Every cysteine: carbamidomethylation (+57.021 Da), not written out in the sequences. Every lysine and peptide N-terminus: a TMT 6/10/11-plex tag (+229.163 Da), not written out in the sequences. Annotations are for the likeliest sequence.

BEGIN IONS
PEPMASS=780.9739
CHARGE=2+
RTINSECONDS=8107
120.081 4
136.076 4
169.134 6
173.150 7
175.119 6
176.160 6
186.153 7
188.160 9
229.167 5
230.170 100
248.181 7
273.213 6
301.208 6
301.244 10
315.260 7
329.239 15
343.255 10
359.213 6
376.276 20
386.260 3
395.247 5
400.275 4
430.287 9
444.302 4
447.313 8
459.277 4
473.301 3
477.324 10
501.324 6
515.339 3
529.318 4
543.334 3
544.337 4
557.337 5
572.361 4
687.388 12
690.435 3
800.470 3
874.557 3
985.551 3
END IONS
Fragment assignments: {"y1 +K": 376.28, "y2 +T": 477.32, "y4 +NV": 690.44, "y6 +LA": 874.56, "b1 +V": 329.24, "b2 +T": 430.29, "b3 +A": 501.32, "b4 +A": 572.36, "b5 +D": 687.39, "b6 +L": 800.47, "b8 +AN": 985.55, "a1": 301.24, "tag ion": 230.17}
Putative peptide: VTAADLANVTK
Confidence: secure
Modified residues: only the fixed ones; Calculated monoisotopic mass: 1559.9289 Da; Precursor mass error: +2.8 ppm; Share of listed intensity explained: 58%; Backbone bonds with an ion: 10 of 10; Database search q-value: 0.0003; From protein: Mitochondrial processing peptidase (EMIHUDRAFT_443369, R1F0W9); Protein positions: 320-330; Species: Emiliania huxleyi; Observed mass: 1559.933 Da; Stretches of unproven order: none

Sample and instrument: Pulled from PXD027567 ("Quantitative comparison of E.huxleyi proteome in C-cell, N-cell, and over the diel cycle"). Sample from Emiliania huxleyi. Proteins were proteolysed with trypsin. Recorded with HCD fragmentation (instrument: Q Exactive HF).